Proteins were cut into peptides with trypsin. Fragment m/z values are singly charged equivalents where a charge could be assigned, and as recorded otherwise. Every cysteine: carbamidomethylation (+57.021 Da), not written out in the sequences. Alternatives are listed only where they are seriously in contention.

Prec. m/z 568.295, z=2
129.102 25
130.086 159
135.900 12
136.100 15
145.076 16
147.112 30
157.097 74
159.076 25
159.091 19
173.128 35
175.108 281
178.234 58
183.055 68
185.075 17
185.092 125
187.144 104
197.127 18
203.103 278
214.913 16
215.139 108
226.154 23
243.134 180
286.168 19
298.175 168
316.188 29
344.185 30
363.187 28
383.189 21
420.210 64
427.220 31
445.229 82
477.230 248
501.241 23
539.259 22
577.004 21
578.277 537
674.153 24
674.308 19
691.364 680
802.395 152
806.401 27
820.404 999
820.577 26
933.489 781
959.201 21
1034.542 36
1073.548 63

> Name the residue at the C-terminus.
Lysine (K)

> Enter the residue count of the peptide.
Its length is 11 residues.

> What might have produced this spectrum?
{"TTIEITGGSEK": "almost certain, 99%"}

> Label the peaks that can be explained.
y8 820.40, y9 933.49, y7 691.36, y6 578.28, a2 175.11, b2 203.10, y5 477.23, internal IE 243.13, b3-H2O 298.18, y1-NH3 130.09, y8-H2O 802.40, b2-H2O 185.09, internal TI 215.14, internal TI-CO 187.14, b4 445.23, y4 420.21, y10 1034.54, b4-H2O 427.22, y1 147.11, b3 316.19, y3 363.19, y1-H2O 129.10, internal TG 159.08, internal TI-H2O 197.13

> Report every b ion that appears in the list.
b2, b3 and b4.

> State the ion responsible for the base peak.
The peak at m/z 820.404 is assigned to y8, which represents the last 8 residues (EITGGSEK), charge 1+.